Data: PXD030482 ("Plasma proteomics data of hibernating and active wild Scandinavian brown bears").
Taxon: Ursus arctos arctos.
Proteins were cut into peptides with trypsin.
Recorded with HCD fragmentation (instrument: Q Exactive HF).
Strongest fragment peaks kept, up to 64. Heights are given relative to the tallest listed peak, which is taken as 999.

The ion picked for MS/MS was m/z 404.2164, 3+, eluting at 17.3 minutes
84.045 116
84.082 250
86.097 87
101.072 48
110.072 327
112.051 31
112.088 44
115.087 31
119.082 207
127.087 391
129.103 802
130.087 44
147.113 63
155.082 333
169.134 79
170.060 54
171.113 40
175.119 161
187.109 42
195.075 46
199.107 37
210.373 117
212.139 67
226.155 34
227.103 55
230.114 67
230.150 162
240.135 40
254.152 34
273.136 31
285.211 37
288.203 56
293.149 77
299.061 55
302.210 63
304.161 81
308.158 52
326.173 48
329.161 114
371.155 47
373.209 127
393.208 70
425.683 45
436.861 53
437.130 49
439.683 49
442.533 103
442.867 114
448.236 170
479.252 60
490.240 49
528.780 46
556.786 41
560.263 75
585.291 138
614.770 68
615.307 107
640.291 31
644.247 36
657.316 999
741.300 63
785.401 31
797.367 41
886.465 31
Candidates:
1. GPVATKPGAC(cam)PR 99%
Modifications: carbamidomethylation on C10
Elemental formula: C51H87N17O15S
Precursor mass error: -1.2 ppm
Precursor neutral mass: 1209.627 Da
Marked peaks: y1 = 175.12; y5 = 560.26; y6 = 657.32; y6++ = 329.16; y7++ = 393.21; y8 = 886.47; y9++ = 479.25; b2 = 155.08; b3 = 254.15; y6-NH3 = 640.29; a2 = 127.09; a3 = 226.16; imm K-NH3 = 84.08; imm R-NH3 = 112.09